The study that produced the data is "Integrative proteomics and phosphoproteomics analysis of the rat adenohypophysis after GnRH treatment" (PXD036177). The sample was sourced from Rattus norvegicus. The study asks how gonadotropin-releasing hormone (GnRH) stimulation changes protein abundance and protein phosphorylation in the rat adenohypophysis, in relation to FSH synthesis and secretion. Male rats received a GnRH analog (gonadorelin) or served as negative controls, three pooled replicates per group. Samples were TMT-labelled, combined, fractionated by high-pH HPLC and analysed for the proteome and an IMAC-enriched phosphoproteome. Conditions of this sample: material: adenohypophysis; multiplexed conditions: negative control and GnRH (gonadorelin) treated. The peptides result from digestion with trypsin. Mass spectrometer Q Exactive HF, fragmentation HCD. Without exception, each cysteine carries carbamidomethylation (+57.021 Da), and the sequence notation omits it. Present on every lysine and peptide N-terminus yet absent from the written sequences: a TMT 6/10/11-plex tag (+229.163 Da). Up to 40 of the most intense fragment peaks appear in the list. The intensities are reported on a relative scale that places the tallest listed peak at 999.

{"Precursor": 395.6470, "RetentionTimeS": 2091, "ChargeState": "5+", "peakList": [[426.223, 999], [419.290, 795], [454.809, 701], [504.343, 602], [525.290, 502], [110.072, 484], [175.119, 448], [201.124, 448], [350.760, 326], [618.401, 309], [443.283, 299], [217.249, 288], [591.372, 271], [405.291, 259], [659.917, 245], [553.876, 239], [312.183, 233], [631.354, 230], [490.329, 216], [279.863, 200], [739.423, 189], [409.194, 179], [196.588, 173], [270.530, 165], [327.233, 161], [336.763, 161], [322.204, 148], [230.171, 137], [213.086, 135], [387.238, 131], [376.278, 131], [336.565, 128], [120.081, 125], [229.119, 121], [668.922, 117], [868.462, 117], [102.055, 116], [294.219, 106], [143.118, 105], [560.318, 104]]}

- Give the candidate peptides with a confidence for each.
  KLHAVVETLVNHR
P(correct): 0.99

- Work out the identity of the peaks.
  imm E 102.055, imm H 110.072, y1 175.119, internal VE-CO 201.124, internal VE 229.119, whole tag 230.171, b3³⁺ 279.863, b1²⁺ 294.219, y2 312.183, b5³⁺ 336.565, b2²⁺ 350.760, y3-NH3 409.194, b3²⁺ 419.290, y3 426.223, b4²⁺ 454.809, b5²⁺ 504.343, y4 525.290, b6²⁺ 553.876, y10-H2O²⁺ 560.318, b7²⁺ 618.401, b8-H2O²⁺ 659.917, b8²⁺ 668.922, y6 739.423, y7 868.462

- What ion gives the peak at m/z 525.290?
  Ion: y4. m/z: 525.290. Corresponds to the last 4 residues (VNHR), charge 1+.

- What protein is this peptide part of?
  Sorting nexin-1 (Snx1, Q99N27), residues 325 to 337.

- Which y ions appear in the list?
  y1, y2, y3, y4, y6 and y7.

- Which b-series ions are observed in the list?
  b1, b2, b3, b4, b5, b6, b7 and b8.